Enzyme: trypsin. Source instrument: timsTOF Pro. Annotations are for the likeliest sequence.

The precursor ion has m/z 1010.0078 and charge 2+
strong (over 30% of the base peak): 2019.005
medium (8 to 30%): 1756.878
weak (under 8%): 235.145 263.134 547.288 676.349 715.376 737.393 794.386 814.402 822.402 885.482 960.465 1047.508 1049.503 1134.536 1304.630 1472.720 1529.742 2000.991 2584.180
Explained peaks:
ion	m/z
y_6	676.35
y_8	960.47
y_9	1047.51
y_10	1134.54
y_12	1304.63
y_14	1472.72
y_15	1529.74
y_17 2+	822.40
y_18	1756.88
b_2	263.13
b_6	547.29
b_8	715.38
b_10	885.48
a_2	235.15
precursor	2019.01
Leading candidate: VYLGGGPAGLSSFHGC[+57.0215]LQAK
Posterior probability: 90%
Chemical formula: C90H139N25O26S
Calculated mass: 2018.0044 Da